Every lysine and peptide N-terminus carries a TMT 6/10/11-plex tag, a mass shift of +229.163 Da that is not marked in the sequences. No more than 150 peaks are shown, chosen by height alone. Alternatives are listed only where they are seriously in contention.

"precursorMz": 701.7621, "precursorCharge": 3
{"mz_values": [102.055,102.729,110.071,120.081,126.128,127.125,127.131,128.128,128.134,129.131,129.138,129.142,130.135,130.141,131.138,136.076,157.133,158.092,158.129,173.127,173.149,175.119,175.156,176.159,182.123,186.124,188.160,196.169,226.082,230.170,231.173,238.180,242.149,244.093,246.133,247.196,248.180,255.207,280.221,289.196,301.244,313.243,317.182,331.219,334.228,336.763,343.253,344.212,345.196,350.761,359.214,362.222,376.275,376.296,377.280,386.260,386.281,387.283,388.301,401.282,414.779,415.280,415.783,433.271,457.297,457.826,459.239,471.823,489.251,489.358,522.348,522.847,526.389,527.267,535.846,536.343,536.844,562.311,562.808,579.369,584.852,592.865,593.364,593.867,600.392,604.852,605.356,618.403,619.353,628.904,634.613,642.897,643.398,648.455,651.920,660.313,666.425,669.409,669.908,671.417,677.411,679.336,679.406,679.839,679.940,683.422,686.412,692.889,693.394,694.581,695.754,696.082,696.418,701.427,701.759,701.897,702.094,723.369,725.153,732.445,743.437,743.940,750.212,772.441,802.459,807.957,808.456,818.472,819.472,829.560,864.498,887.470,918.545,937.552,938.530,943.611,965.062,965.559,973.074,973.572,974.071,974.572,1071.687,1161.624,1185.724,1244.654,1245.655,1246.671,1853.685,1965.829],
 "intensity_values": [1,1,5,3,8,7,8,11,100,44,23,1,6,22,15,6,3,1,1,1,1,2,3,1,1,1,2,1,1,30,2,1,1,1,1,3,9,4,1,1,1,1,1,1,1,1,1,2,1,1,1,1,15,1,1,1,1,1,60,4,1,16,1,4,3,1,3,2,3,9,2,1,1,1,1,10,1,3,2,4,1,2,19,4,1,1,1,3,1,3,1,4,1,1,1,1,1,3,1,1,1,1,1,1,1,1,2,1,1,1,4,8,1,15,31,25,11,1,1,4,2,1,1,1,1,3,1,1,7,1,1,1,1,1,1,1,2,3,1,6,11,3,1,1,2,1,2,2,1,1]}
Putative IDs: {"KLEIENVSNEIK": "99%"}
Elemental formula: C85[13C]12H166N19[15N]3O28
Mass error: +4.2 ppm
Intensity explained: 63%
Bonds covered: 10 of 11
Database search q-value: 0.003
Protein: Uncharacterized protein MAL13P1.304 (MAL13P1.304, Q8ID94)
Position in protein: 1689-1700
Measured neutral mass: 2102.264 Da
Interpreted peaks: y1 376.28, y2 489.36, y3 618.40, y4 732.45, y5 819.47, y6 918.55, y8 1161.62, b2²⁺ 350.76, b3 829.56, b3²⁺ 415.28, b4²⁺ 471.82, b5 1071.69, b5²⁺ 536.34, b6 1185.72, b6²⁺ 593.36, b7²⁺ 642.90, b8²⁺ 686.41, b9²⁺ 743.44, b10²⁺ 807.96, b11²⁺ 864.50, y3-H2O 600.39, b6-NH3²⁺ 584.85, b8-H2O²⁺ 677.41, prec-H2O³⁺ 695.75, prec-NH3³⁺ 696.08, prec³⁺ 701.76, immonium E 102.06, cleaved tag 230.17, reporter ion 126.13, reporter ion 127.13, reporter ion 127.13, reporter ion 128.13, reporter ion 128.13, reporter ion 129.13, reporter ion 129.14, reporter ion 129.14, reporter ion 130.14, reporter ion 130.14, reporter ion 131.14, cleaved tag+i 231.17, y1+i 377.28, b3²⁺+i 415.78, b5²⁺+i 536.84, b6²⁺+i 593.87, b7²⁺+i 643.40, prec-NH3³⁺+i 696.42, prec³⁺+i 702.09, b9²⁺+i 743.94, b10²⁺+i 808.46

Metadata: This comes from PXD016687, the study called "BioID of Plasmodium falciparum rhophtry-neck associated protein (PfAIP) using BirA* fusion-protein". This sample is of Plasmodium falciparum origin. Conditions of this sample: material: schizont-infected erythrocytes; genotype: PfAIP-2xFKBP-GFP with mCherry-FRB-BirA* ligase; extract: streptavidin enrichment of biotinylated proteins; method: TMT labelling, nanoLC-MS/MS Q Exactive Plus, positive DDA; mixed samples: rapalog-treated and untreated. Enzyme: trypsin.